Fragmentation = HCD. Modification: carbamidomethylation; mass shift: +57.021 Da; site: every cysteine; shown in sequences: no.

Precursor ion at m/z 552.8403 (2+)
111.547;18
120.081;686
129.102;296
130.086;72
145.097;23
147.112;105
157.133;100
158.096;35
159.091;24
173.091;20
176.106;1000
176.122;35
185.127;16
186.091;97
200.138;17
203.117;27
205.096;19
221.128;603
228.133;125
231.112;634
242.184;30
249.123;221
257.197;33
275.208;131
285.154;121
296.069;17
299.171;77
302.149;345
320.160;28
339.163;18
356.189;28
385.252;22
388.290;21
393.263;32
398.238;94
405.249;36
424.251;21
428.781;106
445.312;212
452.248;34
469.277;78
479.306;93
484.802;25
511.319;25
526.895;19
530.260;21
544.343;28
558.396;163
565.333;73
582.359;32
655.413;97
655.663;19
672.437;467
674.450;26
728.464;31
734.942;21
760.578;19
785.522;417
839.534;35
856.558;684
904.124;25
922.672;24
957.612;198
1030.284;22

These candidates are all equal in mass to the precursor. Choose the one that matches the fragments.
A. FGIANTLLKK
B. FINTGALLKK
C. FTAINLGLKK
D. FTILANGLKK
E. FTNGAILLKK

C

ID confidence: 99%
Interpreted peaks: immonium F = 120.081 | y1-H2O = 129.102 | y1-NH3 = 130.086 | internal TA-CO = 145.097 | y1 = 147.112 | internal AI-CO = 157.133 | internal TA = 173.091 | internal AI = 185.127 | internal IN-CO = 200.138 | a2 = 221.128 | internal IN = 228.133 | b2-H2O = 231.112 | internal LK = 242.184 | b2 = 249.123 | y2-H2O = 257.197 | y2 = 275.208 | internal NLG = 285.154 | internal AIN = 299.171 | b3-H2O = 302.149 | b3 = 320.160 | y3 = 388.290 | y7++ = 393.263 | internal INLG = 398.238 | y8++ = 428.781 | y4 = 445.312 | y9++ = 479.306 | b5-NH3 = 530.260 | y5 = 558.396 | y6-NH3 = 655.413 | y6 = 672.437 | y7 = 785.522 | y8-NH3 = 839.534 | y8 = 856.558 | y9 = 957.612